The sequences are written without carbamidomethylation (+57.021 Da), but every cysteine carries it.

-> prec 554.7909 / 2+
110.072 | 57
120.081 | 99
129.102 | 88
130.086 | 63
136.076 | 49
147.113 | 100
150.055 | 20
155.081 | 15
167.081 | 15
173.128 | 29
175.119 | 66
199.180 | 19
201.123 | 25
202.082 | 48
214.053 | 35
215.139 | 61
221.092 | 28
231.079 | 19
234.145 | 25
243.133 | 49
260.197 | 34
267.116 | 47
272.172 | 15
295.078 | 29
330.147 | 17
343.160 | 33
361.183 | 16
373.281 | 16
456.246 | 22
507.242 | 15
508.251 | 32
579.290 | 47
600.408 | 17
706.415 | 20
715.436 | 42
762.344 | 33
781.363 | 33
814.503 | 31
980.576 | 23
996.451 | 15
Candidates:
1) M[Oxidation]M[Oxidation]VDVQLIK (prob. 99%)
Elemental formula: C47H85N11O15S2
Monoisotopic mass: 1107.5668 Da
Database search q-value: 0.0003
Precursor neutral mass: 1107.567 Da
Assignments: 147.11 y1, 260.20 y2, 373.28 y3, 600.41 y5, 715.44 y6, 814.50 y7, 295.08 b2, 129.10 y1-H2O, 130.09 y1-NH3, 231.08 b2-CH4SO, 330.15 b3-CH4SO, 343.16 DVQ internal, 456.25 DVQL internal

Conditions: The study's record names Spodoptera frugiperda and Trichoplusia ni. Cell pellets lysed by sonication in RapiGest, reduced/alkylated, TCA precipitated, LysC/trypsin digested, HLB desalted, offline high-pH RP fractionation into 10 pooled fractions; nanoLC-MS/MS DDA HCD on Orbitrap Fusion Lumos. Sample details: strain: Sf21; material: cells; extract: tryptic peptides, high pH reversed-phase prefractionated; method: MaxQuant Andromeda peak list, HCD FTMS. The proteins underwent trypsin digestion. Processing: isotope clusters collapsed and converted to charge 1; other peaks left as measured.